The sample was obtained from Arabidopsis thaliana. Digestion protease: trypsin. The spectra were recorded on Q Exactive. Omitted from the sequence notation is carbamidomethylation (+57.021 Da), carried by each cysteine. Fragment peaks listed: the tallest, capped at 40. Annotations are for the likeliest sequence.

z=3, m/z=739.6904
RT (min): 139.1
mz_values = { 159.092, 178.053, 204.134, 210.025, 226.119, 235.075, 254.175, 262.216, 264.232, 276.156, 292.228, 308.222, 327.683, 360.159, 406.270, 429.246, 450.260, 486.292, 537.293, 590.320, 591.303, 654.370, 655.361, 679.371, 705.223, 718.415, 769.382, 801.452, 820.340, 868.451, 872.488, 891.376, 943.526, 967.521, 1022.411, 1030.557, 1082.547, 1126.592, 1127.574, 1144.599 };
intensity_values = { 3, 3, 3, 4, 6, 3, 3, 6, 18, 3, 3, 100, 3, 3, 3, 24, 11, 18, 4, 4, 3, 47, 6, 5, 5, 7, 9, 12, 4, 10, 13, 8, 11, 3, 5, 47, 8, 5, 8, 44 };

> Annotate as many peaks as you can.
204.134 y2, 429.246 y4, 327.683 y6 2+, 769.382 y7, 868.451 y8, 967.521 y9, 1082.547 y10, 235.075 b2, 820.340 b7, 891.376 b8, 1022.411 b9

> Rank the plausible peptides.
SM[+15.9949]VDELEAMLDVVDPQPQGK (0.90)

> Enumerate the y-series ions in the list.
y2, y4, y6, y7, y8, y9 and y10.

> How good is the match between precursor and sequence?
Against the calculated m/z of 739.6853, the error is +6.9 ppm.

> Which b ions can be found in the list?
b2, b7, b8 and b9.